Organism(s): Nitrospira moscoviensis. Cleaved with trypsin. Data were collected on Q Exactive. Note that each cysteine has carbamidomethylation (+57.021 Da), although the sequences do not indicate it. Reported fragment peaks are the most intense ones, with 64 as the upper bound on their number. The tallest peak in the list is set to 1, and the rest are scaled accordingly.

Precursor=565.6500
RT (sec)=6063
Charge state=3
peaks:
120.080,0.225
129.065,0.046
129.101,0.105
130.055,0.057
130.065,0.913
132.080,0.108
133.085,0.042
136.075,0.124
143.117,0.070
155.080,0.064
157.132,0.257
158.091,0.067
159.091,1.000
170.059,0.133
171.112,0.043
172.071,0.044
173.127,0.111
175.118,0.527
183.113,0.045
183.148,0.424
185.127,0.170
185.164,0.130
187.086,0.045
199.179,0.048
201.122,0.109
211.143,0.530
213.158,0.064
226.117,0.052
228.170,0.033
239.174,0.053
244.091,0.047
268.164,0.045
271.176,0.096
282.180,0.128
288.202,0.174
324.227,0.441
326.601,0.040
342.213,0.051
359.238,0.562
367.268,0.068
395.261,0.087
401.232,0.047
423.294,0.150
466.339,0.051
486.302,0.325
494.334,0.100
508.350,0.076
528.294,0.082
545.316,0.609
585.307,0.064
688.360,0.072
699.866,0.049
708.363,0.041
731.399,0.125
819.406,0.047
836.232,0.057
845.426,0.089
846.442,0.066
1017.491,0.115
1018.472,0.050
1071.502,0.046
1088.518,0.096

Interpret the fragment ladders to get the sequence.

Precursor (3+) at m/z 565.6500: neutral mass 1693.928 Da.

y series from the C-terminal end, starting value H2O + H+ (19.018):
y1 175.118: +156.100 = R
y2 288.202: +113.084 = L/I
y3 359.238: +71.036 = A
y4 545.316: +186.078 = W
y5 731.399: +186.083 = W
y6 845.426: +114.027 = N
y8 1017.491: +172.065 = a gap (could be A + T, or D + G, in either order)
y9 1088.518: +71.027 = A
Beyond the last y ion, up to the whole peptide (MH+): 606.42 = a gap that this step does not resolve

Reading from the N-terminal end, the b series starts at a proton (1.007):
b2 185.127: +184.120 = a gap (could be A + L/I, in either order)
b3 282.180: +97.053 = P
b4 395.261: +113.081 = L/I
b5 508.350: +113.089 = L/I

b 508.350 plus y 1088.518 differs from the neutral mass plus two protons by 99.07 = V

From these steps alone: {184.120}PLLVA{172.065}NWWALR. I and L are not distinguished.

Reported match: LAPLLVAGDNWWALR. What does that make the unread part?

184.120: LA, 184.121 by calculation
172.065: GD, 172.048 by calculation
Total: 1693.930 Da calculated, 1693.928 Da from the precursor.

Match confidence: confident, 99%
Annotation: 175.118 = y1; 288.202 = y2; 359.238 = y3; 545.316 = y4; 731.399 = y5; 845.426 = y6; 1017.491 = y8; 1088.518 = y9; 185.127 = b2; 282.180 = b3; 395.261 = b4; 508.350 = b5; 158.091 = y1-NH3; 271.176 = y2-NH3; 342.213 = y3-NH3; 528.294 = y4-NH3; 1071.502 = y9-NH3; 157.132 = a2; 367.268 = a4; 129.065 = int(AG); 143.117 = int(VA-CO); 171.112 = int(VA); 183.148 = int(PL-CO); 185.164 = int(LV-CO); 211.143 = int(PL); 213.158 = int(LV); 244.091 = int(AGD); 324.227 = int(PLL); 423.294 = int(PLLV); 494.334 = int(PLLVA); 159.091 = imm. W